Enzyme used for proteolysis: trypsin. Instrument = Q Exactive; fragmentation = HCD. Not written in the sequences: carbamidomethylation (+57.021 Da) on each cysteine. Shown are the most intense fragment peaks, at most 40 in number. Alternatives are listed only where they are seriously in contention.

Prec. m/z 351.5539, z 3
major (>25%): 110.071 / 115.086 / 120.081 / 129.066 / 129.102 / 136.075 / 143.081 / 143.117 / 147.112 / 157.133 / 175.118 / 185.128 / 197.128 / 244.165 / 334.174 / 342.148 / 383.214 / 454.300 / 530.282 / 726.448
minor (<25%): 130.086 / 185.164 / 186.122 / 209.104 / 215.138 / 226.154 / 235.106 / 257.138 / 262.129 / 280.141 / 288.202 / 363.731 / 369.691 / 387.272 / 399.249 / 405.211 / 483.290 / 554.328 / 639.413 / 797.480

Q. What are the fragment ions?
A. {"y1 +K": 147.112, "y2 +P": 244.165, "y4 +PL": 454.300, "y6 +GK": 639.413, "y7 +S": 726.448, "y7 2+": 363.731, "y8 +A": 797.480, "y8 2+": 399.249, "b2 +AA": 143.081, "y1-H2O": 129.102, "y1-NH3": 130.086, "y2-H2O": 226.154, "a2": 115.086}

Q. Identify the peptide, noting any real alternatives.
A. AALASGKPLPK (almost certain, 99%)